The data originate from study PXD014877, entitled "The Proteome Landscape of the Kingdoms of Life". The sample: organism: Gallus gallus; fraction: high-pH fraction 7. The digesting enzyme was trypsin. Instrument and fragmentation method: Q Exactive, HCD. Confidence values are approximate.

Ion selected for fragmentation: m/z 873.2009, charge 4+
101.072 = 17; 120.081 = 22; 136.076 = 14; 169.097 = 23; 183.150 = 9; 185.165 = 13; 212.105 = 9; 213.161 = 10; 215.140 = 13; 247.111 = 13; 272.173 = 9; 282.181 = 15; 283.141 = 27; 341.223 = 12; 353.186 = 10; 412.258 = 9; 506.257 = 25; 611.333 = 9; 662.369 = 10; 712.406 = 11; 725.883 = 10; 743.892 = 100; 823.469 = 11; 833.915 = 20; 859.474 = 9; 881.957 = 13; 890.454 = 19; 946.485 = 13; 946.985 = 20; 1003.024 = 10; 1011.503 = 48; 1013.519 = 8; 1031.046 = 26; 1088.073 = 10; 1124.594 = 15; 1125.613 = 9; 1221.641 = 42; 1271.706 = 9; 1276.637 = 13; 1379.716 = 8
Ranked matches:
  VIQAQTAFSSNPANPAILSEASAPIPHDGGLYPR (99%)
Modifications: none
Elemental formula: C155H241N43O49
Monoisotopic mass: 3488.7688 Da
Explained intensity: 70%
Observed mass: 3488.774 Da
Residues the ladder does not order: V1-I2, Q5-A7, S10-A13, P15-A16, S19-E20, S22-A23, P26-D28, G29-Y32, P33-R34
Identified fragments: y2 +PR = 272.173 | y6 = 662.369 | y9 +PHD = 1011.503 | y9^2+ = 506.257 | y10 +I = 1124.594 | y11 +P = 1221.641 | y11^2+ = 611.333 | y13 +SA = 1379.716 | y14^2+ +A = 725.883 | y16^2+ +SE = 833.915 | y17^2+ +L = 890.454 | y18^2+ +I = 946.985 | y20^2+ +PA = 1031.046 | y21^2+ +N = 1088.073 | b2 +VI = 213.161 | b3 +Q = 341.223 | b4 +A = 412.258 | b7 +QTA = 712.406 | b8 +F = 859.474 | b9 +S = 946.485 | y17-17^2+ = 881.957 | a2 = 185.165 | internal PA = 169.097 | internal NP = 212.105 | internal PAI = 282.181 | internal NPA = 283.141 | imm. Q = 101.072 | imm. F = 120.081 | imm. Y = 136.076